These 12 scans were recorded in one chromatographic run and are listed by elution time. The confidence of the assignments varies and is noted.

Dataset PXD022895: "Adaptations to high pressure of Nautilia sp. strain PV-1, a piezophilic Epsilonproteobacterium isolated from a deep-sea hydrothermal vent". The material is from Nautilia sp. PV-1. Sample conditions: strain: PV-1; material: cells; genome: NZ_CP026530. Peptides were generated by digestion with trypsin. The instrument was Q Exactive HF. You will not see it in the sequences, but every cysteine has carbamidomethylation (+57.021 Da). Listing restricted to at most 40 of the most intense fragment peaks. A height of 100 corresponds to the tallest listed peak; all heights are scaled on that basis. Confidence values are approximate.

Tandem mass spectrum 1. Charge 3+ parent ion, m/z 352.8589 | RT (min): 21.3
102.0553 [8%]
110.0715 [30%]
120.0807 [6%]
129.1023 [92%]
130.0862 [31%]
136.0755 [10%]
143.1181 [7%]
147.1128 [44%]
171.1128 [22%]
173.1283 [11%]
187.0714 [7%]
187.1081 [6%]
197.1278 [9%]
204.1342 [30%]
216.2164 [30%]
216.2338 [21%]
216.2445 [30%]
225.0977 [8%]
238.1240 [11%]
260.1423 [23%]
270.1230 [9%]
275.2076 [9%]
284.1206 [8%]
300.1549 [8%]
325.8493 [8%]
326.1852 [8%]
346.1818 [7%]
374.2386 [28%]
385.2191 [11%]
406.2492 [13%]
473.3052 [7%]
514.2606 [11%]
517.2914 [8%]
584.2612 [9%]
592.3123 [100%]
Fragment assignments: y1 +K (147.1128), y2 +G (204.1342), y4 +GI (374.2386), y5 +V (473.3052), b5 (584.2612), y1-H2O (129.1023), y1-NH3 (130.0862), y2-NH3 (187.1081), b5-NH3²⁺ (284.1206), immonium H (110.0715)
Best match: KGNM[Oxidation]HVGIGK - 85%
Mods: oxidation on M4; Error: +0.3 ppm; Observed mass: 1055.555 Da

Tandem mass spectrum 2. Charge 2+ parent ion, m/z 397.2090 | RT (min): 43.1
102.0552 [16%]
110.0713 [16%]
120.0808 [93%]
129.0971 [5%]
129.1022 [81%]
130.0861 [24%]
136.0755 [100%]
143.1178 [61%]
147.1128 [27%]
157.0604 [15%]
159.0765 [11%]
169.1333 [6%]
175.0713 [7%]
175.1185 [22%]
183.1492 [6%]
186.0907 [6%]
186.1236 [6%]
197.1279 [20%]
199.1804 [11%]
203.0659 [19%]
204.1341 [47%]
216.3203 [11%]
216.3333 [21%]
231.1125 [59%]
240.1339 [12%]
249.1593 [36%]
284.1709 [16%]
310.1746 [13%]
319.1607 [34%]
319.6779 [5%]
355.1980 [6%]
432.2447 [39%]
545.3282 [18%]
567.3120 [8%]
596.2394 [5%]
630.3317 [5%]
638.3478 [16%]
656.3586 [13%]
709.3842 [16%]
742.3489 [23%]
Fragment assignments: y1 +K (147.1128), y2 +G (204.1341), y3 +D (319.1607), y4 +L (432.2447), y5 +I (545.3282), y1-H2O (129.1022), y1-NH3 (130.0861), y2-H2O (186.1236)
Best match: M[Oxidation]TILDGK - 95%
Mods: oxidation on M1; Error: -2.1 ppm; Observed mass: 792.403 Da

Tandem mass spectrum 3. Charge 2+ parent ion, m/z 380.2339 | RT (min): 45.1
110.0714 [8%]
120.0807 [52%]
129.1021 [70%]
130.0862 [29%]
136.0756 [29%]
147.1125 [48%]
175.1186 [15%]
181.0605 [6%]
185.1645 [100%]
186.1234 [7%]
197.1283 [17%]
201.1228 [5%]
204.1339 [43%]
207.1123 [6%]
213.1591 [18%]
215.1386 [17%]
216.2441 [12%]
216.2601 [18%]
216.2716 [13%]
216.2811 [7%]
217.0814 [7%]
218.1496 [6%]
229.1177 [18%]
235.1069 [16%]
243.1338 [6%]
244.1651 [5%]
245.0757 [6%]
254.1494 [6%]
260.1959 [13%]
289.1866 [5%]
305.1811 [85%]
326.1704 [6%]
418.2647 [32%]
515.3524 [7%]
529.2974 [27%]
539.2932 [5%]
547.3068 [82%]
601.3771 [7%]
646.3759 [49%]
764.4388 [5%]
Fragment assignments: y1 +K (147.1125), y2 +G (204.1339), y3 +T (305.1811), y4 +I (418.2647), y5 +E (547.3068), y6 +V (646.3759), b2 +IV (213.1591), y1-H2O (129.1021), y1-NH3 (130.0862), y2-H2O (186.1234), y4-NH3²⁺ (201.1228), y5-H2O (529.2974), a2 (185.1645), int. IT-H2O (197.1283), int. IT (215.1386), int. VE (229.1177), int. EI (243.1338)
Best match: IVEITGK - 85%; or LVELTGK - 10%
Leucine and isoleucine cannot be told apart here.
Mods: none; Error: -0.7 ppm; Observed mass: 758.453 Da

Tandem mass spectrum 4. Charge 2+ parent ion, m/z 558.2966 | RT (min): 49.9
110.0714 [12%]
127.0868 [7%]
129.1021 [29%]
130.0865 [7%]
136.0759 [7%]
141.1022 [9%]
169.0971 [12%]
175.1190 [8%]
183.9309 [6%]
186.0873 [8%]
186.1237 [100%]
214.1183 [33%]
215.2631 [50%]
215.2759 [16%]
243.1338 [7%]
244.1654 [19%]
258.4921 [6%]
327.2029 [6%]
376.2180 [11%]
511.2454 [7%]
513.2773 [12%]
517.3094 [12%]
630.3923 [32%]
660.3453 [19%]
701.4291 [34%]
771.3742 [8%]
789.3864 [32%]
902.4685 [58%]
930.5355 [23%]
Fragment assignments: y4 (376.2180), y5 +H (513.2773), y6 +F (660.3453), y7 +E (789.3864), y8 +I (902.4685), b2 +NV (214.1183), b3 +I (327.2029), y1-H2O (129.1021), y1-NH3 (130.0865), y7-H2O (771.3742), a2 (186.1237), int. IE (243.1338), immonium H (110.0714)
Best match: NVIEFHGTAK - 98%
Mods: none; Error: +1.4 ppm; Observed mass: 1114.579 Da
Looks chimeric with: GQTQALAVATR, 2+, precursor 558.31. Ions: y1 (175.1190), b2 (186.0873), y5 (517.3094), y6 (630.3923), y7 (701.4291), y9 (930.5355)

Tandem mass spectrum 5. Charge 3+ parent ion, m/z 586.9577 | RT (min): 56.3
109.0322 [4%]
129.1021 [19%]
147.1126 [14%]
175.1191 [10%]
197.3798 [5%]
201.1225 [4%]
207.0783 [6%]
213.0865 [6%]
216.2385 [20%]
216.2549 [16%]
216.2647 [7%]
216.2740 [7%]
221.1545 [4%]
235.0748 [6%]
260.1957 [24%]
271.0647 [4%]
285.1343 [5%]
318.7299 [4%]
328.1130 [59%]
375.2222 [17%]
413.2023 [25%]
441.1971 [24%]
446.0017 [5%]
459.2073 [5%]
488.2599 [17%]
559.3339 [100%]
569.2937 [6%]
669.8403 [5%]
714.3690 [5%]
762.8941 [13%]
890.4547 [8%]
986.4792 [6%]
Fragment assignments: -
Best match: no peptide assigned
Observed mass: 1757.851 Da

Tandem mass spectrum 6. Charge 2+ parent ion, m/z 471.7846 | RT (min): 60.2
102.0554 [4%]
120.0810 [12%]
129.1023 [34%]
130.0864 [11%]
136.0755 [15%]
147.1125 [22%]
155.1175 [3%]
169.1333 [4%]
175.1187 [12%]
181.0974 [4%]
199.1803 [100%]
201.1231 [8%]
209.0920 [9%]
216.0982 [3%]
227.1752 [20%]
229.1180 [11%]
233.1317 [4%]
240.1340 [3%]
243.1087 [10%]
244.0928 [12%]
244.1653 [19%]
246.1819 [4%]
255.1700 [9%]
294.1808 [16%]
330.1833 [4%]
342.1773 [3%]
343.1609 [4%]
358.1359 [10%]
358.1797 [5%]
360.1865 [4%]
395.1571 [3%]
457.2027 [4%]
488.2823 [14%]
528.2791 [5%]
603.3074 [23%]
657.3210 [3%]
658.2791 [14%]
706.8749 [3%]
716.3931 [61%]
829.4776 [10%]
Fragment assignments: y1 +K (147.1125), y2 +V (246.1819), y4 +NQ (488.2823), y5 +D (603.3074), y6 +I (716.3931), y7 +I (829.4776), b2 +LI (227.1752), y1-H2O (129.1023), y1-NH3 (130.0864), a2 (199.1803), int. ID-CO (201.1231), int. ID (229.1180), int. NQ (243.1087), int. NQV (342.1773), int. IDN (343.1609), int. DNQ (358.1359), int. DNQV (457.2027)
Best match: LIIDNQVK - 95%
Mods: none; Error: +0.1 ppm; Observed mass: 941.555 Da

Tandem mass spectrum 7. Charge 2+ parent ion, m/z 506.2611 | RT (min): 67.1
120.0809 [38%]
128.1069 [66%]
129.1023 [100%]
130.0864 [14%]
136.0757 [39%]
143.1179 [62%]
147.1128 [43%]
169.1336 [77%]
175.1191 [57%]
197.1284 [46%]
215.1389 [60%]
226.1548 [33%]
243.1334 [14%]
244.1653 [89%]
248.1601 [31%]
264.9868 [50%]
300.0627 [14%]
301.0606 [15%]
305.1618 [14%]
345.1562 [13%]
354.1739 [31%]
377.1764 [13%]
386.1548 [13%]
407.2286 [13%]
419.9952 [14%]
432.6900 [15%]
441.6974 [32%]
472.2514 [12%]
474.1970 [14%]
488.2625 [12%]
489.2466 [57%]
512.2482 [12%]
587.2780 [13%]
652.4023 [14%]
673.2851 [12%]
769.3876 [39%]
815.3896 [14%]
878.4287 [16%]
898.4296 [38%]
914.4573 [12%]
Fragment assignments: y1 +K (147.1128), y2 +P (244.1653), y3 +Y (407.2286), y6 +NFT (769.3876), y7 +E (898.4296), b2 +IE (243.1334), y1-H2O (129.1023), y1-NH3 (130.0864), y2-H2O (226.1548), b5-H2O (587.2780), a2 (215.1389), immonium F (120.0809), immonium Y (136.0757)
Best match: IENFTYPK - 90%
Mods: none; Error: +0.3 ppm; Observed mass: 1010.508 Da

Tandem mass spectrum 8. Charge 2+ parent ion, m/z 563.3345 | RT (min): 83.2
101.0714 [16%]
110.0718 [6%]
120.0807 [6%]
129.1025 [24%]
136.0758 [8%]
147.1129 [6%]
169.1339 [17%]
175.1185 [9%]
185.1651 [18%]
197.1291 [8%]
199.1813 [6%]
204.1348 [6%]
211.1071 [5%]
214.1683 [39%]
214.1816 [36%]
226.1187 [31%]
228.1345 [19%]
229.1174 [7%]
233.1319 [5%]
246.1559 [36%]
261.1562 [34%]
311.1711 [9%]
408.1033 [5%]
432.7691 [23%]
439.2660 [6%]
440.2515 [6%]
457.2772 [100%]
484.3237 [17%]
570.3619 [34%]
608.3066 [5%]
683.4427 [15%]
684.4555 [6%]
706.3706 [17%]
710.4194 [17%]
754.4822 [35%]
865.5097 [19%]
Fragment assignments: y1 +K (147.1129), y2 +N (261.1562), y4 +PV (457.2772), y5 +L (570.3619), y6 +I (683.4427), y7 +A (754.4822), b9 (865.5097), y1-H2O (129.1025), y4-H2O (439.2660), y4-NH3 (440.2515), b3-H2O (226.1187), int. PV-CO (169.1339), int. PV (197.1291), int. VQ (228.1345), int. PVN (311.1711), immonium Q (101.0714)
Best match: GSVQAILPVNK - 98%
Mods: none; Error: -0.8 ppm; Observed mass: 1124.654 Da

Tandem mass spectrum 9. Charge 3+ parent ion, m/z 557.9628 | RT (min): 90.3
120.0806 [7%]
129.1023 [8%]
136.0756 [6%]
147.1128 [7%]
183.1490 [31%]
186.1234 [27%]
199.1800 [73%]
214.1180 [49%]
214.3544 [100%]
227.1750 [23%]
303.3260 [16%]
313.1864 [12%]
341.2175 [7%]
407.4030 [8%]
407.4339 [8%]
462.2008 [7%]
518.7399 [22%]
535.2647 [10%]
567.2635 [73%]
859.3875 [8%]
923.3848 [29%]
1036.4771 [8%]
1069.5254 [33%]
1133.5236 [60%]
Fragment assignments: -
Best match: no peptide assigned
Observed mass: 1670.867 Da

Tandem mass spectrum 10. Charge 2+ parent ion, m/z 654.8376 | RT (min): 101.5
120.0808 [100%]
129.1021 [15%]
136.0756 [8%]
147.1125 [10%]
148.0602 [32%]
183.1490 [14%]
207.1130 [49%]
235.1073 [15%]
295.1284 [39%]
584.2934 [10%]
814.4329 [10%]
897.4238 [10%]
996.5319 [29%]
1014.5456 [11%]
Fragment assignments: y1 +E (148.0602), y2 +F (295.1284), b7 (814.4329), b9 +IS (1014.5456), b9-H2O (996.5319), int. SF-CO (207.1130), int. SF (235.1073), immonium F (120.0808)
Best match: KLLEENSISFE - 90%
Mods: none; Error: -0.2 ppm; Observed mass: 1307.661 Da

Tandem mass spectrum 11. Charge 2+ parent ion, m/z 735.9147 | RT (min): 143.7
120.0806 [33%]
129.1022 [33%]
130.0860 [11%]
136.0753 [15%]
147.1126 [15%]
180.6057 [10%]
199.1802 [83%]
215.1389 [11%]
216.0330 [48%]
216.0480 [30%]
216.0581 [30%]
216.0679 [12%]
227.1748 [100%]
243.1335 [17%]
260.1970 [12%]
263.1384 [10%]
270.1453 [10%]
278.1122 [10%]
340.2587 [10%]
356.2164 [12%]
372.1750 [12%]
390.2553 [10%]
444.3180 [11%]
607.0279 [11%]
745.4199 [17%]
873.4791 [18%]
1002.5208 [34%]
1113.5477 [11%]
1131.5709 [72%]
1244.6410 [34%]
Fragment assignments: y1 +K (147.1126), y2 +L (260.1970), y4 +AL (444.3180), y8 (1002.5208), y9 +E (1131.5709), y10 +I (1244.6410), b2 +LL (227.1748), b3 +I (340.2587), y1-H2O (129.1022), y1-NH3 (130.0860), y9-H2O (1113.5477), a2 (199.1802), int. IE-CO (215.1389), int. IE (243.1335), int. LIE (356.2164)
Best match: LLIEDQWEALLK - 95%
Mods: none; Error: +1.3 ppm; Observed mass: 1469.815 Da

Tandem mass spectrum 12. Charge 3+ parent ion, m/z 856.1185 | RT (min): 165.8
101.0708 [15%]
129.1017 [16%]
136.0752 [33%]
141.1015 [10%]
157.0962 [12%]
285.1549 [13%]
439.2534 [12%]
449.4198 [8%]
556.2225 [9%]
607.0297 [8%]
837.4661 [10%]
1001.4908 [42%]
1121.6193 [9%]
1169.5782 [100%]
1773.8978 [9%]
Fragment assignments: y8 (1001.4908), y10 +PA (1169.5782), b2 +GV (157.0962), b3 +Q (285.1549), b11 (1121.6193), a2 (129.1017), int. PLLD (439.2534), int. PDEVD (556.2225), immonium Q (101.0708), immonium Y (136.0752)
Best match: GVQPLLDAVIDYLPAPDEVDWIK - 60%
Observed mass: 2565.334 Da